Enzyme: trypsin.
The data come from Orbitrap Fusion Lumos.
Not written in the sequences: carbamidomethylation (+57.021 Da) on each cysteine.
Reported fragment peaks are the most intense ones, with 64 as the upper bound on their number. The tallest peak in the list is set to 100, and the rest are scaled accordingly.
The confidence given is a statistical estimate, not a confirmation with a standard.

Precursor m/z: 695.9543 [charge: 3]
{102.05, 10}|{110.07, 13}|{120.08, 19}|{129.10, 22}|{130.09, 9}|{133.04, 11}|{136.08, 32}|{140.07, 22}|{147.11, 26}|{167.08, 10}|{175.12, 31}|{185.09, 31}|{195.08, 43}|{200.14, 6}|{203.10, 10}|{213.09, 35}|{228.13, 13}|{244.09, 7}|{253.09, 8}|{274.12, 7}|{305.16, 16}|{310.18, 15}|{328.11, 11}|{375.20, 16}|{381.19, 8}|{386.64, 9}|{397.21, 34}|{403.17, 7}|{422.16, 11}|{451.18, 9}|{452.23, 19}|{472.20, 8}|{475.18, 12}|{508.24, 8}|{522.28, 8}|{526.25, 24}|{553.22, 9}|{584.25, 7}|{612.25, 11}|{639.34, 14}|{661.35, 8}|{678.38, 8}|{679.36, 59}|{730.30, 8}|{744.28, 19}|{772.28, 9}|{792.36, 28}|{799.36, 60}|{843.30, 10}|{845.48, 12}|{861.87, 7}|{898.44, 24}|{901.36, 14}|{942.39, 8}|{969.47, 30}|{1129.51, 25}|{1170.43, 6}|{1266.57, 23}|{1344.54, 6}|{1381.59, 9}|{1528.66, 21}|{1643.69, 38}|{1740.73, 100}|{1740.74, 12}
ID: ETDPDFDHCAVCIESYK
Certainty: near certain, 99%
Modifications: only the fixed ones
Calculated monoisotopic mass: 2084.8456 Da
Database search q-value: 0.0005
Measured neutral mass: 2084.841 Da
Labelled peaks:
y14: 1740.73
y6: 799.36
y13: 1643.69
b2-H2O: 213.09
y3: 397.21
immonium Y: 136.08
y8: 969.47
y1: 147.11
y9: 1129.51
y7: 898.44
y4: 526.25
y10: 1266.57
y1-H2O: 129.10
y12: 1528.66
immonium F: 120.08
y2: 310.18
y5: 639.34
immonium H: 110.07
int DPDF: 475.18
b3-H2O: 328.11
int PDFDH: 612.25
immonium C(cam): 133.04
a2: 203.10
a1: 102.05
y11: 1381.59
y1-NH3: 130.09
int PDFDHC: 772.28
int DH: 253.09
y4-H2O: 508.24
int CIE: 403.17
int CI: 274.12
y14-H2O 2+: 861.87
b10-H2O: 1170.43